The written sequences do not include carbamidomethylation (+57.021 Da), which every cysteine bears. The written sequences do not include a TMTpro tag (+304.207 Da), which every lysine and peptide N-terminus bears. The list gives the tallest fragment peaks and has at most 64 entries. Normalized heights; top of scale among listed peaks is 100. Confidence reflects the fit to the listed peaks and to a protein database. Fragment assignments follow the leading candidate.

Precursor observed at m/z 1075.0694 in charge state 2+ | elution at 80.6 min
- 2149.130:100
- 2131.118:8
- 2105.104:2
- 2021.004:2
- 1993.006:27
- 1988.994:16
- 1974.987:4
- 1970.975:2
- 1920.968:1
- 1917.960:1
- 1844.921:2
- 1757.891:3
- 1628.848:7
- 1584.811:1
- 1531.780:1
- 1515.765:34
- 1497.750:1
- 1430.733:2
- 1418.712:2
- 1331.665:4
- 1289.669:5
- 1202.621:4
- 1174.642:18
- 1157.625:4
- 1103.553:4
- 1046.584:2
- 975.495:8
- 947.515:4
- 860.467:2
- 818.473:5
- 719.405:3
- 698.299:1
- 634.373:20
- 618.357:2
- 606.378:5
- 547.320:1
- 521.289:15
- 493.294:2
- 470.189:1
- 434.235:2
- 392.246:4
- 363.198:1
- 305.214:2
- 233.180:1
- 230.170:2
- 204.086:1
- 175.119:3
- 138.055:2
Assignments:
y1 175.119
intact tag 305.214
y3 363.198
b1 392.246
y4 434.235
PEDQ internal 470.189
a2 493.294
b2 521.289
y5 547.320
a3 606.378
y6 618.357
b3 634.373
PEDQVE internal 698.299
y7 719.405
y8 818.473
b5 860.467
y9 947.515
b6 975.495
y10 1046.584
b7 1103.553
y11-NH3 1157.625
y11 1174.642
b8 1202.621
y12 1289.669
b9 1331.665
y13 1418.712
b10 1430.733
y14-H2O 1497.750
y14 1515.765
b11 1531.780
b12-H2O 1584.811
y15 1628.848
y16 1757.891
precursor 2149.130
Best hit: SELPEDQVEVTALASTR (confidence 99%)
Calculated mass: 2148.1235 Da | Share of listed intensity explained: 79% | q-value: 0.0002 | Species: Rattus norvegicus | Precursor neutral mass: 2148.124 Da | Stretches of unproven order: S15-T16

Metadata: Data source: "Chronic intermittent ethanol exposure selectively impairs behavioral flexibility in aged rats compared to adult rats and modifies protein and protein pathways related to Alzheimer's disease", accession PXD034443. The sample derives from Rattus norvegicus. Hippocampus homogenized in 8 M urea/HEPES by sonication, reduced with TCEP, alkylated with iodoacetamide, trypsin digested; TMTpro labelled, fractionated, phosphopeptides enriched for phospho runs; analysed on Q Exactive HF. Experimental condition: material: hippocampus; time: young adult (8 weeks old at start); tmt mix: ethanol gavage and water gavage rats; fraction: 9. The proteins underwent trypsin digestion. Data acquired on Q Exactive HF.